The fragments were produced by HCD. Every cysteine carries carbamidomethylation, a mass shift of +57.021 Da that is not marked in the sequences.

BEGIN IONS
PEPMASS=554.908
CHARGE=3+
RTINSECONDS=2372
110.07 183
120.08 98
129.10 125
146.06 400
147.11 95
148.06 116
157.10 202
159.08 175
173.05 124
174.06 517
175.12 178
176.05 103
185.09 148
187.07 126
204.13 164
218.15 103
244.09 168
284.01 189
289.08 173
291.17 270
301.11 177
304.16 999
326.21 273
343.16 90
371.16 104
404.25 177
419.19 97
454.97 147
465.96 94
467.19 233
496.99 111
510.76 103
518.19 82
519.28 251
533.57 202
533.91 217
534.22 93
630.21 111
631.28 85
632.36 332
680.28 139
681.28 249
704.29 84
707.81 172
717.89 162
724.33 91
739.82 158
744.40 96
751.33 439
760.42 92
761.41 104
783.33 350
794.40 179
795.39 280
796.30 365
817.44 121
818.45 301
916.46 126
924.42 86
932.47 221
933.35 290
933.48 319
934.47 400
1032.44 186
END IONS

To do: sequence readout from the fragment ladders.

The neutral mass calculated from the precursor m/z 554.908 and charge 3+ is 1661.702 Da.

y series, C-terminal residue first, counted from water plus a proton (19.018):
y1 175.12: +156.10 = R
y2 304.16: +129.04 = E
y3 419.19: +115.03 = D
y4 534.22: +115.03 = D
y5 681.28: +147.06 = F
y6 796.30: +115.02 = D
y7 933.35: +137.05 = H
Last y -> MH+ (whole peptide): 729.36 = an unassigned stretch

Beginning at a proton (1.007), read the b ions from the N-terminus:
b2 185.09: +184.08 = a gap that could be P + S
b 371.16: +186.07 = a gap that could be W, or A + D, or E + G
b 518.19: +147.03 = M(+15.99)
b 631.28: +113.09 = L/I

Across the two ladders, b 631.28 to the complement of y 933.35: 99.09 = V

Putting the steps together: [184.08 Da][186.07 Da]M(ox)LVHDFDDER. This is not a full sequence. Any L could be I.

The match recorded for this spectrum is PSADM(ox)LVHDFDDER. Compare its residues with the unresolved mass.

Gap 184.08 -> PS (184.085)
Gap 186.07 -> AD (186.064)
The peptide's calculated mass is 1661.699 Da.

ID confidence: high, 99%
Marked peaks: 175.12 y1; 304.16 y2; 419.19 y3; 534.22 y4; 681.28 y5; 796.30 y6; 933.35 y7; 467.19 y7++; 1032.44 y8; 704.29 y11++; 739.82 y12++; 783.33 y13++; 185.09 b2; 371.16 b4; 518.19 b5; 631.28 b6; 680.28 b12++; 707.81 y12-CH4SO++; 751.33 y13-CH4SO++; 157.10 a2; 343.16 a4; 533.57 precursor-CH4SO+++; 110.07 imm. H; 120.08 imm. F; 533.91 precursor-CH4SO+++ 13C